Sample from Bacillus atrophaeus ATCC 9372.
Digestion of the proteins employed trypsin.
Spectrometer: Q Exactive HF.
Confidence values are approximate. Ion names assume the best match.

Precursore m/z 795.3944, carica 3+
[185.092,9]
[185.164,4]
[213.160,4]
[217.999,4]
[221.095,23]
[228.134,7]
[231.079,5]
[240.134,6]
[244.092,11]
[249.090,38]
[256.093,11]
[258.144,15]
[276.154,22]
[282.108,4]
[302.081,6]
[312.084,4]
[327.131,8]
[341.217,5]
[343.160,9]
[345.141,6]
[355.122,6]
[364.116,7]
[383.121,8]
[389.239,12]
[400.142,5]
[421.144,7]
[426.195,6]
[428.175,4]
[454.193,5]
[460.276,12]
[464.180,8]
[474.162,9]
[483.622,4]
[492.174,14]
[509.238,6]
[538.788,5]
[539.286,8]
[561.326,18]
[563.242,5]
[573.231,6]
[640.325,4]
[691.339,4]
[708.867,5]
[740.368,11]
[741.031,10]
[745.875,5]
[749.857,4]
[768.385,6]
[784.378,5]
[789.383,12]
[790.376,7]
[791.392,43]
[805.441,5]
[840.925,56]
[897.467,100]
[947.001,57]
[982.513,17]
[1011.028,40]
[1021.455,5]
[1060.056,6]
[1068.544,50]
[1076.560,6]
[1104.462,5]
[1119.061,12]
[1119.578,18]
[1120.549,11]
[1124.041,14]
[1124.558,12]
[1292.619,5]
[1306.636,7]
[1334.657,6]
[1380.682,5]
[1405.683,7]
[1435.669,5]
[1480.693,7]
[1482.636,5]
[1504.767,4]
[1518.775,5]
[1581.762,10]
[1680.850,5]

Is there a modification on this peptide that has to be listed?
Yes, oxidation on M1.

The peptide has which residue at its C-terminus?
It is lysine (K).

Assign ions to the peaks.
276.15 (y2+ +EK), 389.24 (y3+ +L), 460.28 (y4+ +A), 561.33 (y5+ +T), 805.44 (y7+ +MI), 1076.56 (y9+ +RD), 538.79 (y9++), 1581.76 (y14+), 791.39 (y14++), 1680.85 (y15+ +V), 840.93 (y15++), 897.47 (y16++ +L), 947.00 (y17++ +V), 982.51 (y18++ +A), 1011.03 (y19++ +G), 1068.54 (y20++ +D), 1119.06 (y21++ +T), 249.09 (b2+ +M(+15.99)T), 364.12 (b3+ +D), 421.14 (b4+ +G), 492.17 (b5+ +A), 790.38 (b15++), 258.14 (y2-H2O+), 185.09 (b2-CH4SO+), 231.08 (b2-H2O+), 428.18 (b5-CH4SO+), 474.16 (b5-H2O+), 573.23 (b6-H2O+), 640.33 (b7-CH4SO+), 221.10 (a2+), 464.18 (a5+), 789.38 (precursor-H2O+++), 185.16 (internal VL-CO), 213.16 (internal VL), 228.13 (internal GAV), 244.09 (internal DGA), 341.22 (internal GAVL), 343.16 (internal DGAV), 345.14 (internal TDGA)

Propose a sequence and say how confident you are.
M(+15.99)TDGAVLVTTSTDRDMITALEK
Probability: 0.99

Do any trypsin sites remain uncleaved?
1, located after R14.